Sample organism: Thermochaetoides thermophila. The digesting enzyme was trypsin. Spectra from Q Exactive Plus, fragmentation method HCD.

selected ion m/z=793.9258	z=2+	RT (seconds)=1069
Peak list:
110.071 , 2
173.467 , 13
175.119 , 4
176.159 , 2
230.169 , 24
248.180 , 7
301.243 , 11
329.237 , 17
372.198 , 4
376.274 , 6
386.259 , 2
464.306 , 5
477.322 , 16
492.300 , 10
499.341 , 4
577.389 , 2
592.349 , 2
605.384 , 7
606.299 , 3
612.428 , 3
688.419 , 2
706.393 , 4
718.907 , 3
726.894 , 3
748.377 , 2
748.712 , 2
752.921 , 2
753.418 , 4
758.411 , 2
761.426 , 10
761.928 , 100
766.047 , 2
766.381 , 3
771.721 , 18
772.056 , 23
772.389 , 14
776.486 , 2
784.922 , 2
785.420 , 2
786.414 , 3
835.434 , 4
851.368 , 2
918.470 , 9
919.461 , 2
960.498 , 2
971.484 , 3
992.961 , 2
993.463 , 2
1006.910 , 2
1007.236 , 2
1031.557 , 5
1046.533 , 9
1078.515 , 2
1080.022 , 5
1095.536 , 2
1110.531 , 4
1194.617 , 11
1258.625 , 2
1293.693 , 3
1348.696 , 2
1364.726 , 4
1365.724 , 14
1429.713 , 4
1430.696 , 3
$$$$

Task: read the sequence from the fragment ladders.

Given a precursor m/z of 793.9258 and a charge of 2+, the neutral mass equals 1585.837 Da.

y ladder (C-terminus first), start = water + proton (19.018):
y1 376.274: +357.256 = K(+229.16)
y2 477.322: +101.048 = T
y3 592.349: +115.027 = D
y4 706.393: +114.044 = N
y5 835.434: +129.041 = E
y? 1258.625: +423.191 = an unresolved gap
MH+ minus the last y ion: 328.22 = V with the terminal +229.16

For the b series, read from the N-terminus and start from a proton (1.007):
b1 329.237: +328.230 = V with the terminal +229.16
b2 492.300: +163.063 = Y
b3 605.384: +113.084 = L/I
b? 1110.531: +505.147 = an unresolved gap
Last b ion to MH+ minus water: 458.30 = tentatively K(+229.16) + T, order unknown

Across the two ladders, b 605.384 to the complement of y 835.434: 147.03 = M(+15.99)

The matched peptide is [TMT6plex]-VYLM[Oxidation]ENDTK[TMT6plex], calculated mass 1585.843 Da. These steps cannot tell L from I.

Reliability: confident, 99%
Peaks accounted for:
y1+ 376.274
y2+ 477.322
y3+ 592.349
y4+ 706.393
y5+ 835.434
y8+ 1258.625
b1+ 329.237
b2+ 492.300
b3+ 605.384
b7+ 1110.531
y6-CH4SO+ 918.470
y7-CH4SO+ 1031.557
y8-CH4SO+ 1194.617
b4-CH4SO+ 688.419
b7-CH4SO+ 1046.533
a1+ 301.243
a2+ 464.306
a3+ 577.389
parent-CH4SO++ 761.928
parent-H2O++ 784.922
parent-NH3++ 785.420
cleaved tag 230.169